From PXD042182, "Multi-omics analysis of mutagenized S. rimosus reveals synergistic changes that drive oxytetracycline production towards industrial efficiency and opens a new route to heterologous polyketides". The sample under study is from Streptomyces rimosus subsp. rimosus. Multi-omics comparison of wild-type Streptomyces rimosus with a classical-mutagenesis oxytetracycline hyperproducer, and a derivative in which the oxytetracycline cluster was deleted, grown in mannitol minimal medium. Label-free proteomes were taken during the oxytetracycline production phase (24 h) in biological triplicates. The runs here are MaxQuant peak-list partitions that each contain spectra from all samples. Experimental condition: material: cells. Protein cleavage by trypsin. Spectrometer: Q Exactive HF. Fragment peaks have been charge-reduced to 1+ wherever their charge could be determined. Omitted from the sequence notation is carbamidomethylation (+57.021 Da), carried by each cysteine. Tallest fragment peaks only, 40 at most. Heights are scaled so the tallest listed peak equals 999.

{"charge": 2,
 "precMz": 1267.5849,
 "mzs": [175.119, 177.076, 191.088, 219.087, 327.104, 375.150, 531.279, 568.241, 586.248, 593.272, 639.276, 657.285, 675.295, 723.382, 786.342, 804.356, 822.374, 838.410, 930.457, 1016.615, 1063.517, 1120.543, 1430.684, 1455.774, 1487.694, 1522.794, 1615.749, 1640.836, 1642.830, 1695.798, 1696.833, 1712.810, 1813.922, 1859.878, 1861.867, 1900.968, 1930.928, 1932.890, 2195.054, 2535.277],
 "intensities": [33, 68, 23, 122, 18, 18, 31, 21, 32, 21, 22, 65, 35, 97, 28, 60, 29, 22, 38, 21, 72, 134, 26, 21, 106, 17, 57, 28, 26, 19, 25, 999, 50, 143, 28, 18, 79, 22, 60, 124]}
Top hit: GTDTGTAAFPGAGYFGPGADNAYVTR
ID confidence: 90%
Modified residues: none | Chemical formula: C112H160N30O38 | Calculated mass: 2533.1510 Da | Error: +1.7 ppm | Matched intensity: 73% | Cleavages seen: 12 of 25 | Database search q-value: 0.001 | Source protein: NlpC/P60 domain-containing protein (SRIMR7_26005, A0ABY3Z630) | Residues: 262-287 | Neutral mass: 2533.155 Da
Annotated peaks: 175.12 [y(1)] | 375.15 [b(4)] | 586.25 [b(7)-H2O] | 593.27 [internal-PGAGYF] | 657.29 [b(8)-H2O] | 675.30 [b(8)] | 723.38 [y(6)] | 804.36 [b(9)-H2O] | 822.37 [b(9)] | 838.41 [y(7)] | 930.46 [y(18)++] | 1063.52 [y(10)] | 1120.54 [y(11)] | 1430.68 [y(13)] | 1487.69 [y(14)] | 1615.75 [y(16)] | 1695.80 [y(17)-NH3] | 1712.81 [y(17)] | 1859.88 [y(18)] | 1930.93 [y(19)]